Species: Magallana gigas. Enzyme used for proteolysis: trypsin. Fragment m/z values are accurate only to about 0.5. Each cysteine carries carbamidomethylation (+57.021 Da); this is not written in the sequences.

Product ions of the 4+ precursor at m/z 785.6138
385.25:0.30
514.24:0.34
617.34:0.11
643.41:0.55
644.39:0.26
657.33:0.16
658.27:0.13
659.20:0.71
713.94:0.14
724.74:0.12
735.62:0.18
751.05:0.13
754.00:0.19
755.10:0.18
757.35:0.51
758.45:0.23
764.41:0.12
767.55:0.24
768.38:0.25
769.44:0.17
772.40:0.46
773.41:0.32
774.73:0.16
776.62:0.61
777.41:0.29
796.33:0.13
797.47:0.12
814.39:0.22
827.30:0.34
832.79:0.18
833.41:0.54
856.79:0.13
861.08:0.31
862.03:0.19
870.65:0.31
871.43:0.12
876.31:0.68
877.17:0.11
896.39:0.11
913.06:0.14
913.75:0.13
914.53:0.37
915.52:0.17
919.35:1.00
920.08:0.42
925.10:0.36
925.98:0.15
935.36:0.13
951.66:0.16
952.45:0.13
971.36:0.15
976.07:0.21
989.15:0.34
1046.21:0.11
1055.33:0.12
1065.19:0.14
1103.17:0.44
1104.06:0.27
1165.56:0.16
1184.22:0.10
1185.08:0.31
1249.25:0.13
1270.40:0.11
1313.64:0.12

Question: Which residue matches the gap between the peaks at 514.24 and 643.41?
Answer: Observed difference: 129.17. Matching residue: glutamate (E). Residue mass: 129.04.

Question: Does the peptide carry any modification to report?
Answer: Nope.

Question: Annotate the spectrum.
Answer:
385.25 → y3 +PLR
514.24 → y4 +E
643.41 → y5 +E
772.40 → y6 +E
935.36 → y7 +Y
1165.56 → y9 +DD
713.94 → y11++ +NF
814.39 → b16++
914.53 → b18++ +SN
659.20 → b19+++ +F
1103.17 → b21++ +DD
1249.25 → b23++ +YE
833.41 → b23+++
1313.64 → b24++ +E
876.31 → b24+++
919.35 → b25+++ +E
951.66 → b26+++ +P
989.15 → b27+++ +L
757.35 → b7 or y12++
644.39 → y5 isotope

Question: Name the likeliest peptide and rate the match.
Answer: KVDAPFVPSCKGPGDASNFDDYEEEPLR
Estimated probability: 99%

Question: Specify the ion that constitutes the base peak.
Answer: The annotation at m/z 919.35 is b25+++, which stands for the first 25 residues (KVDAPFVPSCKGPGDASNFDDYEEE), charge 3+.

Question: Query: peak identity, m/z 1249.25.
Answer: m/z 1249.25 corresponds to b23++, i.e. the first 23 residues (KVDAPFVPSCKGPGDASNFDDYE), charge 2+.

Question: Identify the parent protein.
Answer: cAMP-dependent protein kinase (A0A8W8JS02), residues 331 to 358; the same sequence is also encoded elsewhere (other genes: 2).